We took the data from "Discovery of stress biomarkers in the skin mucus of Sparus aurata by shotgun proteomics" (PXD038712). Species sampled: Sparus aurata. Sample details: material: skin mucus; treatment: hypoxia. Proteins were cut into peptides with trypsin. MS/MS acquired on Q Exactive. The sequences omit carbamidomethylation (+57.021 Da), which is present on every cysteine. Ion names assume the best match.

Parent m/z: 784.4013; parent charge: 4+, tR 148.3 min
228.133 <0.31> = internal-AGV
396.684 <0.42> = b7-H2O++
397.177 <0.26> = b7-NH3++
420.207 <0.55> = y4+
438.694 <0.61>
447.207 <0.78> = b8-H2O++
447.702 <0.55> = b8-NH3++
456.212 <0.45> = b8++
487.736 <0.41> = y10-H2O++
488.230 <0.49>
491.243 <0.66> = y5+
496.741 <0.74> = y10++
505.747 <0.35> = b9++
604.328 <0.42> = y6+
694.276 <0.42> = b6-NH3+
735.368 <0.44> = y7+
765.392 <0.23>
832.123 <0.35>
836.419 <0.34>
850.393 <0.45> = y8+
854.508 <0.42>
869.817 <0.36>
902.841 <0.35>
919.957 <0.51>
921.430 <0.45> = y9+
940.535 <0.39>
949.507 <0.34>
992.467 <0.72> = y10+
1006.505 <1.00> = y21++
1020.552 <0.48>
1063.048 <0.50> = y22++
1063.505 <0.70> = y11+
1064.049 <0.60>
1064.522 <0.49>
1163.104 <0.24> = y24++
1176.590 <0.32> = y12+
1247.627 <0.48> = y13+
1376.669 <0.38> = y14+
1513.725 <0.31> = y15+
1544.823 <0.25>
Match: QSDKDHVTVIGAGVTLHEALAAADMLASEGK, 0.99
Formula: C133H220N38O47S | Monoisotopic mass: 3133.5714 Da | Precursor error: +1.5 ppm | Bonds covered: 16 of 30 | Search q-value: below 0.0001 | Source protein: Transketolase (TKTL2, A0A671USA3) | Protein's organism: Sparus aurata | Precursor neutral mass: 3133.576 Da | Residues the ladder does not order: Q1-V7, G11-L16, S28-K31